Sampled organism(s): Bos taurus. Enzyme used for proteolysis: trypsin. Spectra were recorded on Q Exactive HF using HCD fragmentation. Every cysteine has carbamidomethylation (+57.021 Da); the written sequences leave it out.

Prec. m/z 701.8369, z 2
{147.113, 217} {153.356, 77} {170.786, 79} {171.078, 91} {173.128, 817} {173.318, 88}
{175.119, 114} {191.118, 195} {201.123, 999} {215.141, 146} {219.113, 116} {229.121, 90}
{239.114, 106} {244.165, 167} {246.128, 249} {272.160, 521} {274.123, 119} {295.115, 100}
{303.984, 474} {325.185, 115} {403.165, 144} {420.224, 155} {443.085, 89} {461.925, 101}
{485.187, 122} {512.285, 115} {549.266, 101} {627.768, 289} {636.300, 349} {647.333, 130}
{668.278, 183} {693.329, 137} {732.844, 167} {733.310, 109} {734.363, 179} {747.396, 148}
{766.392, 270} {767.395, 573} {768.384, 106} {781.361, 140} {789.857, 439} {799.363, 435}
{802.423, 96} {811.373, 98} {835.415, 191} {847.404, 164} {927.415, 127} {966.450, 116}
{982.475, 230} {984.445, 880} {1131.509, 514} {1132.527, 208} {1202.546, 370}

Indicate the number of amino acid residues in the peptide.
It contains 12 residues.

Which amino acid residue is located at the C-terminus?
Lysine (K).

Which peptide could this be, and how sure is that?
SLAFGQYSESWK - high, 99%

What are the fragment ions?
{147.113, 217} [y1] {153.356, 77} [?] {170.786, 79} [?] {171.078, 91} [?] {173.128, 817} [a2] {173.318, 88} [?]
{175.119, 114} [?] {191.118, 195} [int(AF-28)] {201.123, 999} [b2] {215.141, 146} [?] {219.113, 116} [int(AF)] {229.121, 90} [?]
{239.114, 106} [?] {244.165, 167} [a3] {246.128, 249} [?] {272.160, 521} [b3] {274.123, 119} [?] {295.115, 100} [?]
{303.984, 474} [?] {325.185, 115} [?] {403.165, 144} [?] {420.224, 155} [y3] {443.085, 89} [?] {461.925, 101} [?]
{485.187, 122} [?] {512.285, 115} [?] {549.266, 101} [y4] {627.768, 289} [?] {636.300, 349} [y5] {647.333, 130} [?]
{668.278, 183} [?] {693.329, 137} [p-17^2] {732.844, 167} [?] {733.310, 109} [?] {734.363, 179} [?] {747.396, 148} [?]
{766.392, 270} [?] {767.395, 573} [?] {768.384, 106} [?] {781.361, 140} [?] {789.857, 439} [?] {799.363, 435} [y6]
{802.423, 96} [?] {811.373, 98} [?] {835.415, 191} [?] {847.404, 164} [?] {927.415, 127} [y7] {966.450, 116} [?]
{982.475, 230} [?] {984.445, 880} [y8] {1131.509, 514} [y9] {1132.527, 208} [?] {1202.546, 370} [y10]

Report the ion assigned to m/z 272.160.
At m/z 272.160 the ion is b3, which denotes the first 3 residues (SLA), charge 1+.

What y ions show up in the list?
y1, y3, y4, y5, y6, y7, y8, y9 and y10.